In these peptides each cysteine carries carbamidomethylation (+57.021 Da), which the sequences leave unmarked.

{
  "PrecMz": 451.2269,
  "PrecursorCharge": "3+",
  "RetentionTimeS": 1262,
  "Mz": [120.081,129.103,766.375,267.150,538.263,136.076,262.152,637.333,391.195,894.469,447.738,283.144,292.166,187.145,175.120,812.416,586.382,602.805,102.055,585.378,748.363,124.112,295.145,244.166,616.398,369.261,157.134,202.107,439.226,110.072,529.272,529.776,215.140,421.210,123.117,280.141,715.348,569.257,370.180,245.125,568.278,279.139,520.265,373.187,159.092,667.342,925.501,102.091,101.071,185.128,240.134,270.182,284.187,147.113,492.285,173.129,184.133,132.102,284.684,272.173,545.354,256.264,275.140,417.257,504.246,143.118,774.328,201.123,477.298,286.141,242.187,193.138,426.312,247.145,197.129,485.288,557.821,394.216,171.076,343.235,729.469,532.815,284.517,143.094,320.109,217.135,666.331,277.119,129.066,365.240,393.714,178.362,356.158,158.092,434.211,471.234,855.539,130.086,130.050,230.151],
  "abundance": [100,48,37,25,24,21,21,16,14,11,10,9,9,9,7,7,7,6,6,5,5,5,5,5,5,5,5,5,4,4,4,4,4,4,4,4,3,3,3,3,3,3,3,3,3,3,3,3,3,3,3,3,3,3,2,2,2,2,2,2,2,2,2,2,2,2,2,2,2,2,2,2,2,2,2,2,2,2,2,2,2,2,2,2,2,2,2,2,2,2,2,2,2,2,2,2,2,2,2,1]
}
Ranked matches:
* FFYKEVFESR (99%)
Mods: none
Chemical formula: C66H90N14O17
Share of listed intensity explained: 59%
Bonds covered: 9 of 9
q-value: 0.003
Source protein: A-kinase anchor protein 3 (AKAP3, O75969)
Location: 240-249
Species: Homo sapiens
Neutral mass: 1350.659 Da
Peptide ends: one end was not made by the enzyme
Order not shown by the fragments: none
Peaks accounted for:
y1	175.120
y2	262.152
y3	391.195
y4	538.263
y5	637.333
y6	766.375
y7	894.469
y7++	447.738
y8++	529.272
y9++	602.805
b2	295.145
b5	715.348
y1-NH3	158.092
y2-NH3	245.125
y3-H2O	373.187
y6-H2O	748.363
y7-NH3++	439.226
y8-H2O++	520.265
a2	267.150
internal VF	247.145
internal FE	277.119
internal YK	292.166
internal YKE	421.210
internal FYKE	568.278
immonium E	102.055
immonium F	120.081
immonium Y	136.076
y8++ M+1	529.776

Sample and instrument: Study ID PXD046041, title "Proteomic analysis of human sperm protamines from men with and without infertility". The sample analysed here came from Homo sapiens. Conditions of this sample: material: sperm; extract: acid-extracted protamines, gel bands of protamine 1 and 2. enzyme=trypsin. The instrument in this experiment was Orbitrap Fusion Lumos.